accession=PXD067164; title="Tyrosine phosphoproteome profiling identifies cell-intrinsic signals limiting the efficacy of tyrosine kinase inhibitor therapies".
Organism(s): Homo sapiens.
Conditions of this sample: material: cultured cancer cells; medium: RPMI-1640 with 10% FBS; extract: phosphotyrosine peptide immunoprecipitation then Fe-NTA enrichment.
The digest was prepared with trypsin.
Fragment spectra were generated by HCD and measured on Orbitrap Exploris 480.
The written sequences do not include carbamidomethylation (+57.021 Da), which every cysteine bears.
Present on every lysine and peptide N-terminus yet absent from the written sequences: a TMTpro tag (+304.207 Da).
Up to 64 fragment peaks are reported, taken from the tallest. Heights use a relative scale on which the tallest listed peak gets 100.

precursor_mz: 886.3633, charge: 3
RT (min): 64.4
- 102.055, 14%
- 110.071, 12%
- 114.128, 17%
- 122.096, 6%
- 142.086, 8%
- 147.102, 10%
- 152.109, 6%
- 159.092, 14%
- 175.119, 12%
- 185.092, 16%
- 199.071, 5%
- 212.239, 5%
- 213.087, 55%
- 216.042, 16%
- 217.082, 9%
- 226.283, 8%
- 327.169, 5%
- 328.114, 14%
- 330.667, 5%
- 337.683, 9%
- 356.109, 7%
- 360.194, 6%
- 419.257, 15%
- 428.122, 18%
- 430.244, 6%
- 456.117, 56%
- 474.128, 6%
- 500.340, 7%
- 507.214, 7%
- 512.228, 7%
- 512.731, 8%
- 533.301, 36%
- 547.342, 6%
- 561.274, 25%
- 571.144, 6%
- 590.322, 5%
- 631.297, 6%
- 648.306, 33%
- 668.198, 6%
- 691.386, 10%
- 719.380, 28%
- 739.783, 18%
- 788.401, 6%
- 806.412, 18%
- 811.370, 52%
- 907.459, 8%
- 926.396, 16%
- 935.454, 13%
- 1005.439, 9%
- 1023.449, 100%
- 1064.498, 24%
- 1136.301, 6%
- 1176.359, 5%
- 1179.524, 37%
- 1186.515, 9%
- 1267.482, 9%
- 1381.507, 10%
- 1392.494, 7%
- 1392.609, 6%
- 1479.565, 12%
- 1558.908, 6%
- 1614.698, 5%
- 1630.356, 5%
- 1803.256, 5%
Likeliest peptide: NNWSEEDPDY(ph)PDYSGSQNR
Confidence: 99%
Mods: phosphorylation on Y10
Calculated monoisotopic mass: 2656.0676 Da
Bond coverage: 14 of 18
Protein match: Transmembrane channel-like protein 5 (TMC5, Q6UXY8)
Protein's organism: Homo sapiens
Annotated peaks: 102.055 is E immonium, 159.092 is W immonium, 175.119 is y1, 185.092 is internal-DP-CO, 199.071 is internal-SE-H2O, 213.087 is internal-DP, 216.042 is Y(ph) immonium, 217.082 is internal-SE, 328.114 is internal-DPD, 419.257 is b1, 456.117 is internal-PDY(ph), 512.228 is y9^2, 512.731 is y9^2+i, 533.301 is b2, 561.274 is y5, 571.144 is internal-DPDY(ph), 648.306 is y6, 668.198 is internal-PDY(ph)PD, 691.386 is a3, 719.380 is b3, 739.783 is y12^2, 788.401 is b4-H2O, 806.412 is b4, 811.370 is y7, 907.459 is a5, 926.396 is y8, 935.454 is b5, 1005.439 is y9-H2O, 1023.449 is y9, 1064.498 is b6, 1179.524 is b7, 1381.507 is y11